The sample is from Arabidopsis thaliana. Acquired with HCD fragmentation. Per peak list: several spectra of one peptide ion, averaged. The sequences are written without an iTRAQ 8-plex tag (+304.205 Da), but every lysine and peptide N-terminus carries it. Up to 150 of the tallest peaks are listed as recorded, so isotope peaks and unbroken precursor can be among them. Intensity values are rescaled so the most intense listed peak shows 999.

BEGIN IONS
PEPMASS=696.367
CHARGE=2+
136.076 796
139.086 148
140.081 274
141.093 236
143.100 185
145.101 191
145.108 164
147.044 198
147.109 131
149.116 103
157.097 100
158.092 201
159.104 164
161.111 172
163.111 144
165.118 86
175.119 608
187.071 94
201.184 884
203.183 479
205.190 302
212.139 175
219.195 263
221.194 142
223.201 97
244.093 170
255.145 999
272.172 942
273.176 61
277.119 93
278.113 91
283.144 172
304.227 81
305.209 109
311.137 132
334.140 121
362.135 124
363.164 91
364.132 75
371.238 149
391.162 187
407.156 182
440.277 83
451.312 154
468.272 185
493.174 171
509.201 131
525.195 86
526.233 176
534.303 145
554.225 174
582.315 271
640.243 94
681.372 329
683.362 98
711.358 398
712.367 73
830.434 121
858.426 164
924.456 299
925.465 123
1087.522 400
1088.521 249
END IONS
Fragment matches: 175.119: y1 +R | 272.172: y2 +P | 371.238: y3 +V | 534.303: y4 +Y | 681.372: y5 +F | 924.456: y8 +GGE | 468.272: b1 +Y | 582.315: b3 +GG | 711.358: b4 +E | 858.426: b5 +F | 158.092: y1-NH3 | 255.145: y2-NH3 | 440.277: a1 | 683.362: a4 | 830.434: a5 | 187.071: GE internal | 244.093: GGE internal | 277.119: EF internal | 283.144: FY-CO internal | 311.137: FY internal | 334.140: GEF internal | 391.162: GGEF internal | 136.076: immonium Y | 305.209: tag ion | 273.176: y2 isotope | 712.367: b4 isotope | 925.465: y8 isotope
Proposed sequence: YGGEFYVPR (0.99)
Chemical formula: C59[13C]7H94N15[15N]O17
Explained intensity: 51%
Backbone bonds with an ion: 7 of 8
From protein: Lipoxygenase 2, chloroplastic (LOX2, P38418)
Protein positions: 291-299
Protein's organism: Arabidopsis thaliana